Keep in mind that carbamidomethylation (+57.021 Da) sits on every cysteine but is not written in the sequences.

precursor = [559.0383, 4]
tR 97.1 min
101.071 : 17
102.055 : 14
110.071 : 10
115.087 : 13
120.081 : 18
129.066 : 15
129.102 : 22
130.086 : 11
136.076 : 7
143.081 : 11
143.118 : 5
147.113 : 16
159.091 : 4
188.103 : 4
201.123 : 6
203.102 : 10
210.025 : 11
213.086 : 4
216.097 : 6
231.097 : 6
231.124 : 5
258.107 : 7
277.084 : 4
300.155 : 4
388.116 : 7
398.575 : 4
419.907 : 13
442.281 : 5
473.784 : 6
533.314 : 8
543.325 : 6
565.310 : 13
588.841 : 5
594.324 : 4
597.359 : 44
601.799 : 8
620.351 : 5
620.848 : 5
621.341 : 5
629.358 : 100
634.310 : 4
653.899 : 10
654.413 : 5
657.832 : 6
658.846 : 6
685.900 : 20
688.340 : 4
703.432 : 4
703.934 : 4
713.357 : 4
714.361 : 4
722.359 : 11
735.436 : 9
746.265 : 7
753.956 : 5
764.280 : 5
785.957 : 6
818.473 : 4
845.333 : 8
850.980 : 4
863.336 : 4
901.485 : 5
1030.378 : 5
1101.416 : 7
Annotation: 147.113 -> y1 +K, 473.784 -> y8²⁺, 629.358 -> y11²⁺ +PVD, 419.907 -> y11³⁺, 685.900 -> y12²⁺ +I, 735.436 -> y13²⁺ +V, 785.957 -> y14²⁺ +T, 129.066 -> b2 +GA, 258.107 -> b3 +E, 764.280 -> b7, 863.336 -> b8 +V, 129.102 -> y1-H2O, 130.086 -> y1-NH3, 597.359 -> y11-CH4SO²⁺, 620.351 -> y11-H2O²⁺, 620.848 -> y11-NH3²⁺, 653.899 -> y12-CH4SO²⁺, 703.432 -> y13-CH4SO²⁺, 753.956 -> y14-CH4SO²⁺, 746.265 -> b7-H2O, 845.333 -> b8-H2O, 101.071 -> a2, 201.123 -> internal TV, 203.102 -> internal ET-CO, 213.086 -> internal ET-H2O, 231.097 -> internal ET, 277.084 -> internal EM(+15.99), 714.361 -> internal PVDVM(+15.99)R, 102.055 -> imm(E), 703.934 -> y13-CH4SO²⁺ iso1
Proposed peptide: GAEEM(+15.99)ETVIPVDVM(+15.99)RRAGIK
Est. probability: 90%
Runners-up: none in contention
Modifications: oxidation on M5 and oxidation on M14 | Precursor error: -0.1 ppm | Cleavages seen: 8 of 19

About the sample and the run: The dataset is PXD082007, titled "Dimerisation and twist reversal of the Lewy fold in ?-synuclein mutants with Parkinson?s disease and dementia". The sample is from Homo sapiens. Experimental condition: material: brain; extract: sarkosyl-insoluble fraction; clinical group: Parkinson's disease; method: label-free LC-MS/MS, Q Exactive Plus. Enzyme used for proteolysis: trypsin. The method of fragmentation was HCD.